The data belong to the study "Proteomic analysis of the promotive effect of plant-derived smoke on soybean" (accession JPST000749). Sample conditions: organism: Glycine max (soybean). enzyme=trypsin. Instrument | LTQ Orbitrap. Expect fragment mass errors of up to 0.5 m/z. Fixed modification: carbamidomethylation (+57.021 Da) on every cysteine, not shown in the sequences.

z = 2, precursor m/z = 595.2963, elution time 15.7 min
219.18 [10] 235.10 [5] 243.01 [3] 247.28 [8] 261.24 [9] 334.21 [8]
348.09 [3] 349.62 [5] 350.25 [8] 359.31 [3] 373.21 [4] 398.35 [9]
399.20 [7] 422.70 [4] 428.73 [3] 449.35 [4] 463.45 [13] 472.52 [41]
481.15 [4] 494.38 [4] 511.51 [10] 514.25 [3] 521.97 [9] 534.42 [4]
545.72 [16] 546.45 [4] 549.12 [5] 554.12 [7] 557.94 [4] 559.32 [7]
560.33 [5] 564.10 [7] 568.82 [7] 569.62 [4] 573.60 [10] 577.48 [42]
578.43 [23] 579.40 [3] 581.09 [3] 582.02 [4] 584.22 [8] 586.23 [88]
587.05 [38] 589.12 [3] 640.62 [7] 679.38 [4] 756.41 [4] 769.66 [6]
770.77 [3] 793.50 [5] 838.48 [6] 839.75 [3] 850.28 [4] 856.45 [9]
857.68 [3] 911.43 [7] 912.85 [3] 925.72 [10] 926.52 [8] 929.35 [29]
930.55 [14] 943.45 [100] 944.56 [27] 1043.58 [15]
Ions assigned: 943.45 -> y8, 586.23 -> precursor-H2O²⁺, 472.52 -> y8²⁺, 929.35 -> b8, 944.56 -> y8 13C, 545.72 -> y9²⁺, 1043.58 -> b9, 930.55 -> b8 13C, 463.45 -> y8-H2O²⁺, 511.51 -> y4, 219.18 -> a2, 398.35 -> y3, 856.45 -> y7, 261.24 -> y2, 334.21 -> b3, 247.28 -> b2, 911.43 -> b8-H2O, 838.48 -> y7-H2O, 679.38 -> b6, 494.38 -> y4-NH3
ID: VFSSEELHNK (confidence 99%)
Modifications: none | Calculated mass: 1188.5775 Da | Mass error: +0.5 ppm | Intensity explained: 58% | Bond coverage: 7 of 9 | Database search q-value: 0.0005 | Neutral mass: 1188.578 Da